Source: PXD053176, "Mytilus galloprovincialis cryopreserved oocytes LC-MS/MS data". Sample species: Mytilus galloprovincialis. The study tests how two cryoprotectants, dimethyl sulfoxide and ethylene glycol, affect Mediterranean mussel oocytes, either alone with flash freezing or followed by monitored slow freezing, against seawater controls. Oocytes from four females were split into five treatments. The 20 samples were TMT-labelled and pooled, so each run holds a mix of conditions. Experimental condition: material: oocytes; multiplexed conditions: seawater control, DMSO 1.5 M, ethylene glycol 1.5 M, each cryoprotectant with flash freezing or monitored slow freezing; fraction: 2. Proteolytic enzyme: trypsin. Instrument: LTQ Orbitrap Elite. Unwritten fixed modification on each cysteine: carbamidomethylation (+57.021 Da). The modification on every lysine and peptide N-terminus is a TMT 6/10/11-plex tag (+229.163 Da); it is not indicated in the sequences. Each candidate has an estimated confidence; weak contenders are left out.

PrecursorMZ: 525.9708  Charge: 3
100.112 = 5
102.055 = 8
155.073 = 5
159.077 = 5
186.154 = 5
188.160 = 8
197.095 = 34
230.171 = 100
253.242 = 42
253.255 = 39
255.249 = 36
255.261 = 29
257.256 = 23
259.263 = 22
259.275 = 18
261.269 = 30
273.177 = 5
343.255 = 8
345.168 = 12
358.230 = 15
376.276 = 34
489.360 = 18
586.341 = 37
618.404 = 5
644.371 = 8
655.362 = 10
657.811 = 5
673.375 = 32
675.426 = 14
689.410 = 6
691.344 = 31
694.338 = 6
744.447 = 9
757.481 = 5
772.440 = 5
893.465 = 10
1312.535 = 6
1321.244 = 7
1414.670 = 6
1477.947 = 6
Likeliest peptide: QLDSVEGELK (99%)
PTMs: only the fixed ones | Formula: C63[13C]8H120N14[15N]2O23 | Monoisotopic mass: 1574.8921 Da | Source protein: Oligomycin sensitivity conferral protein (MGAL_10B052237, A0A8B6F8A8) | Protein positions: 49-58 | Species: Mytilus galloprovincialis | Measured neutral mass: 1574.891 Da | Order not fixed by the main ion series: L2-D3
Peak annotations:
376.276: y1
489.360: y2
618.404: y3
675.426: y4
358.230: b1
586.341: b3
673.375: b4
772.440: b5
655.362: b4-H2O
744.447: a5
102.055: immonium E
230.171: whole tag